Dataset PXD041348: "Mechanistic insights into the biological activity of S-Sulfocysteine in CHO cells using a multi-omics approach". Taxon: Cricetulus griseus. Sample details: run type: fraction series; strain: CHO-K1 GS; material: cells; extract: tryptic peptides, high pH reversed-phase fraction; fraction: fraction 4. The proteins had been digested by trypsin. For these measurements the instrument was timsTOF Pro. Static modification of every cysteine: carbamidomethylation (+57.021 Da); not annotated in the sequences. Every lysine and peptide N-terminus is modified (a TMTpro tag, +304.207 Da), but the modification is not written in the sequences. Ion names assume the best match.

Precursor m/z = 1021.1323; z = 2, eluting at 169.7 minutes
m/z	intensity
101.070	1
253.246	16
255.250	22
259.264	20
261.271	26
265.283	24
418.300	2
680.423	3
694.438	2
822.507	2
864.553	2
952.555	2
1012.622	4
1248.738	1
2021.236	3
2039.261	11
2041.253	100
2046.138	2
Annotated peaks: 680.42 (y3) | 864.55 (y5) | 418.30 (b1) | 694.44 (b3) | 822.51 (b4) | 1248.74 (b8) | 1012.62 (p-NH3++) | 2041.25 (p) | 101.07 (immonium Q)
Top hit: LYLQELIAITQK
How sure: 90%
PTMs: only the fixed ones | Formula: C83[13C]14H163N17[15N]4O25 | Intensity explained: 48% | Cleavages seen: 6 of 11 | Protein match: Proteasome adapter and scaffold protein ECM29 (Ecpas, A0A9J7JAL6) | Residues: 1523-1534 | Protein's organism: Cricetulus griseus